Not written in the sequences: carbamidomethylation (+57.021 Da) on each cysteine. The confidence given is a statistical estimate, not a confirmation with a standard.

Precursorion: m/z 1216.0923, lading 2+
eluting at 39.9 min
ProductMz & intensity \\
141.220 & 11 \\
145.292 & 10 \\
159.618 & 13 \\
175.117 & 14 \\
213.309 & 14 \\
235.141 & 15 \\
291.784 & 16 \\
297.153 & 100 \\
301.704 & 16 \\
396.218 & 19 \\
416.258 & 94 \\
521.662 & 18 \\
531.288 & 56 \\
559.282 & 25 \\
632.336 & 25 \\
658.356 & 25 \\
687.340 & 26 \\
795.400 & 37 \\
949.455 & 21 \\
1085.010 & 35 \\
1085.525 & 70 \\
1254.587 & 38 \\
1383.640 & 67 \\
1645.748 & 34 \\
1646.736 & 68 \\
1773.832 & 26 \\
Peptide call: VYPAQVQYVEGSDTVYTN(+0.98)GAIR (prob. 99%)
Modifications: deamidation on N18; Precursor error: -0.1 ppm; Intensity explained: 69%; Protein: Transcription factor RFX3 (RFX3, P48380); Protein positions: 52-73; Measured neutral mass: 2430.170 Da; Residues whose order the peaks leave open: V1-Y2, P3-Q5, Y8-V9, G11-V15, G19-I21
Ion assignments: y1 175.12 | y4 416.26 | y5 531.29 | y6 632.34 | y7 795.40 | y12 1254.59 | y13 1383.64 | y15 1645.75 | y16 1773.83 | y20 2+ 1085.01 | b5 559.28 | b6 658.36 | a2 235.14 | int(PAQ) 297.15 | int(PAQVQY) 687.34

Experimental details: The sample comes from Homo sapiens. Dissociation method: HCD.